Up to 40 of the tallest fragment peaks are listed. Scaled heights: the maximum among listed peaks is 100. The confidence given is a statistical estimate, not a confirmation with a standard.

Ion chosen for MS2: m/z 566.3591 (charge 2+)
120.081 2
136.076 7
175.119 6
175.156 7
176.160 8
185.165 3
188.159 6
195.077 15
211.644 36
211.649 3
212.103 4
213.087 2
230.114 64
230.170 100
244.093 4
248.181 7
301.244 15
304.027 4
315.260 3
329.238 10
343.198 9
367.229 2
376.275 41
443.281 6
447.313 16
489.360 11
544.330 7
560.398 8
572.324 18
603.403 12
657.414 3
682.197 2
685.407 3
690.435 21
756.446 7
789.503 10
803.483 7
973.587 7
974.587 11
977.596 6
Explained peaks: 212.103 = b3-H2O; 230.114 = b3; 230.170 = intact tag; 343.198 = b7^2+; 376.275 = y1; 447.313 = y2; 603.403 = y3; 685.407 = b7; 690.435 = y4; 756.446 = b8
Putative peptide: AASVISRAK[TMT6plex]
Probability correct: 60%
Competing matches: [TMT6plex]-PGSTALK[TMT6plex], probability 5%

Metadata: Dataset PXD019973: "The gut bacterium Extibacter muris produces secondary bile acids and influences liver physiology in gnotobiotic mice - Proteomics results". Biological source: Mus musculus. Experimental condition: material: liver. Digestion enzyme: trypsin. Instrument: Q Exactive HF.